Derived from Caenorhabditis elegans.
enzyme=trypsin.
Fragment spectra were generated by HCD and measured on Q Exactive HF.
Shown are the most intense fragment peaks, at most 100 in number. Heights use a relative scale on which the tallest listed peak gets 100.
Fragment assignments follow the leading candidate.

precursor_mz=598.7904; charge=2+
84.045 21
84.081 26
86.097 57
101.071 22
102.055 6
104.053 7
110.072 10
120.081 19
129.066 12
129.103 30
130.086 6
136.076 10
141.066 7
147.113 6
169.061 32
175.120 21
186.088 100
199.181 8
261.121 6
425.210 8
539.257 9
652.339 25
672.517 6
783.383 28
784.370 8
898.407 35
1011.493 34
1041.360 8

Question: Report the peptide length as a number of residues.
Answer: Residue count: 10.

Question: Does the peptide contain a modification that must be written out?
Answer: Modifications to report: none.

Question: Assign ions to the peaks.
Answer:
  84.05 immonium Q-NH3
  86.10 immonium L/I
  101.07 immonium Q
  104.05 immonium M
  136.08 immonium Y
  169.06 b2-NH3+
  175.12 y1+
  186.09 b2+
  425.21 y3+
  539.26 y4+
  652.34 y5+
  783.38 y6+
  898.41 y7+
  1011.49 y8+

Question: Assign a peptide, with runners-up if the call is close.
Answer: GQLDMINYSR
Probability: 99%

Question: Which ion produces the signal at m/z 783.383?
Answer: m/z: 783.383 | Ion: y6+ | Description: the last 6 residues (MINYSR), charge 1+